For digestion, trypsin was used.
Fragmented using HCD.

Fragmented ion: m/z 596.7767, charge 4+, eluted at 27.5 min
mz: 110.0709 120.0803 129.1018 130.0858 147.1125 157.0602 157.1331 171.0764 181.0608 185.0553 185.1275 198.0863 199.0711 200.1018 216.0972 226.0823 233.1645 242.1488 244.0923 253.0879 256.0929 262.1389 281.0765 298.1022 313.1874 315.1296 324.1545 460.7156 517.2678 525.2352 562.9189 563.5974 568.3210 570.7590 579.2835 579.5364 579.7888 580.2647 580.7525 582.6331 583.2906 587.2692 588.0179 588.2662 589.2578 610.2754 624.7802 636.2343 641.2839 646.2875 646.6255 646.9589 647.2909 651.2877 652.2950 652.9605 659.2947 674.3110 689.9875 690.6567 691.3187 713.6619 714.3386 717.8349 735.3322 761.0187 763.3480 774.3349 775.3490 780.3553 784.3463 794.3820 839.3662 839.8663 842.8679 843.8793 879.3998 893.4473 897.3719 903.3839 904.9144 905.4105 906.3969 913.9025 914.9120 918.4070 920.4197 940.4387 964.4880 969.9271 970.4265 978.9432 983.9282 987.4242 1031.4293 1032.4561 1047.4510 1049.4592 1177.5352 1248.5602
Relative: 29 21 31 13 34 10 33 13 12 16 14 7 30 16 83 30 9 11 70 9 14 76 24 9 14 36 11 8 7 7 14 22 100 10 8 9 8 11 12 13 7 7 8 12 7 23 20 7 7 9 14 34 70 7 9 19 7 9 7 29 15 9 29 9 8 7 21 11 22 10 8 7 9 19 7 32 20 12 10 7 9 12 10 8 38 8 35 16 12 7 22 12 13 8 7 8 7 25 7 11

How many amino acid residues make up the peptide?
The peptide is 22 residues long.

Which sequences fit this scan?
NEAIQAAHDSVAQEGQCRVDDK, probability 0.99

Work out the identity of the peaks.
a2 = 216.0972, y2 = 262.1389, b2 = 244.0923, y17^2+ = 914.9120, b3 = 315.1296, y8 = 920.4197, y1 = 147.1125, int AI-CO = 157.1331, y15^2+ = 843.8793, y1-H2O = 129.1018, b2-H2O = 226.0823, Imm-H = 110.0709, y19^3+ = 690.6567, y20^3+ = 714.3386, y9 = 1049.4592, y17^3+ = 610.2754, y18-NH3^2+ = 970.4265, y14^2+ = 775.3490, y16^2+ = 879.3998, y11^2+ = 624.7802, y18^3+ = 652.9605, int QA = 200.1018, int AI = 185.1275, int AIQ = 313.1874, y15^3+ = 562.9189, y1-NH3 = 130.0858, y10-NH3^2+ = 580.7525, y18^2+ = 978.9432, y10-H2O^2+ = 580.2647, y11 = 1248.5602, int IQ = 242.1488, y17-NH3^2+ = 906.3969, y13^2+ = 717.8349, b3-NH3 = 298.1022, y12^2+ = 674.3110, y8^2+ = 460.7156, y6 = 735.3322, y9^2+ = 525.2352, y10 = 1177.5352, y8-NH3 = 903.3839, y18-H2O^2+ = 969.9271, y10^2+ = 589.2578

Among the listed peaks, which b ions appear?
b2 and b3.

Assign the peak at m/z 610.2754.
Ion: y17^3+. m/z: 610.2754. Corresponds to the last 17 residues (AAHDSVAQEGQCRVDDK), charge 3+.

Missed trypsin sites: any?
After R18; 1 in total.

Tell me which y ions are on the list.
y1, y2, y6, y8, y9, y10, y11, y12, y13, y14, y15, y16, y17, y18, y19 and y20.